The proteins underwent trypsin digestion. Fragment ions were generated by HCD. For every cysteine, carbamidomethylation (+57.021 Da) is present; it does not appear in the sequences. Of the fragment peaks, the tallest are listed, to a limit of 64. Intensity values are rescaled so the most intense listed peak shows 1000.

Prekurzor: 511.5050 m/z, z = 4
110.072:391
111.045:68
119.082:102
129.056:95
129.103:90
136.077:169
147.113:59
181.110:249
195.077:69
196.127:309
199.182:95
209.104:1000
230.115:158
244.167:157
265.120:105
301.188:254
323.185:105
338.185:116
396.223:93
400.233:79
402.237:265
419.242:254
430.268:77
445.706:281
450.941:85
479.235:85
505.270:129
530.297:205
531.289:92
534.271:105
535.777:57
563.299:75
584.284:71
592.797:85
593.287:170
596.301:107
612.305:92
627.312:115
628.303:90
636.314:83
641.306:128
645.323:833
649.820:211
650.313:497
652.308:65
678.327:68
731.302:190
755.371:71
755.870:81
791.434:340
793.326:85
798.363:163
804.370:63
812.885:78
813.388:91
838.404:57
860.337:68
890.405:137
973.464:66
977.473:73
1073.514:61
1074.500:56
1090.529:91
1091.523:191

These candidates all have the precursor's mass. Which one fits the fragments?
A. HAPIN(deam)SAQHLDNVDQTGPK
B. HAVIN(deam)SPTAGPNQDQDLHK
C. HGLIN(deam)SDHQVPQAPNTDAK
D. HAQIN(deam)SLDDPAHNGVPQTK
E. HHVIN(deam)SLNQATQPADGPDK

Answer: A (HAPIN(deam)SAQHLDNVDQTGPK). Matched b and y ion counts: 17 for A, 4 for B, 2 for C, 4 for D and 1 for E.

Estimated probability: 0.95
Marked peaks:
| m/z | ion |
|---|---|
| 110.072 | imm(H) |
| 129.103 | y1-H2O |
| 147.113 | y1 |
| 181.110 | a2 |
| 209.104 | b2 |
| 230.115 | internal-QT |
| 244.167 | y2 |
| 301.188 | y3 |
| 402.237 | y4 |
| 419.242 | b4 |
| 479.235 | b9²⁺ |
| 530.297 | y5 |
| 534.271 | b5 |
| 535.777 | b10²⁺ |
| 584.284 | b11-H2O²⁺ |
| 593.287 | b11²⁺ |
| 612.305 | y11²⁺ |
| 627.312 | y6-H2O |
| 628.303 | y6-NH3 |
| 641.306 | b12-H2O²⁺ |
| 645.323 | y6 |
| 650.313 | b12²⁺ |
| 755.371 | y14²⁺ |
| 755.870 | y14²⁺ M+1 |
| 804.370 | y15-NH3²⁺ |
| 812.885 | y15²⁺ |
| 813.388 | y15²⁺ M+1 |
| 973.464 | y9 |